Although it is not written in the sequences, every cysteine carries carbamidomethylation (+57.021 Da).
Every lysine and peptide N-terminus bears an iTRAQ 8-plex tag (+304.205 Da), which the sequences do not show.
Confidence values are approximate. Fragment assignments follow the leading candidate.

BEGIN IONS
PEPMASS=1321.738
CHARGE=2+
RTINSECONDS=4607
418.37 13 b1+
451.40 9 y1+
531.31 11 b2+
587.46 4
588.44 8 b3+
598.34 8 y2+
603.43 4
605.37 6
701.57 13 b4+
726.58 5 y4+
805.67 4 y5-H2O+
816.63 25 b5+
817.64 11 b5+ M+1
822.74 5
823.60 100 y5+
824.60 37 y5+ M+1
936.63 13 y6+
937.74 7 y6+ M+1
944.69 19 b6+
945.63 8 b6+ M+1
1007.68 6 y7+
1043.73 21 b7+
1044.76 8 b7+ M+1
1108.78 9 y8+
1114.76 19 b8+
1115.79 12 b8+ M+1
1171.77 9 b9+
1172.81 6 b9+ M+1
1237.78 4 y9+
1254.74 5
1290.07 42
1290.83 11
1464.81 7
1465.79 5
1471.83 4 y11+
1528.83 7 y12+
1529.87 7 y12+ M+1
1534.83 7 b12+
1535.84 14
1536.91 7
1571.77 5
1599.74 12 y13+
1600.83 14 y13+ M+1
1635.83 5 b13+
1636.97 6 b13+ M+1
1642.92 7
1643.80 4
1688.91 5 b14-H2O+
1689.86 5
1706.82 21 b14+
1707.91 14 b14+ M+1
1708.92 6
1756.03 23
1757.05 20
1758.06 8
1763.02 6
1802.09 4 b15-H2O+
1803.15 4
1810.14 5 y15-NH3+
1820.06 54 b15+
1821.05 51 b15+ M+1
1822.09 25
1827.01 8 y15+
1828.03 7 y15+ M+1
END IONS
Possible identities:
- IIGLDQVAGM(+15.99)SETALPGAFK (prob. 0.99)
Modified residues: oxidation on M10; Explained intensity: 74%; Cleavages seen: 17 of 19; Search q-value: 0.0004; Neutral mass: 2641.461 Da

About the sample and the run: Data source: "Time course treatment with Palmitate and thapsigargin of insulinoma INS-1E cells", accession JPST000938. Sample source (organism): Rattus rattus. Cleavage enzyme: trypsin. Fragmentation was carried out by CID, with LTQ Orbitrap Velos as the instrument. Fragment m/z values are accurate only to about 0.5.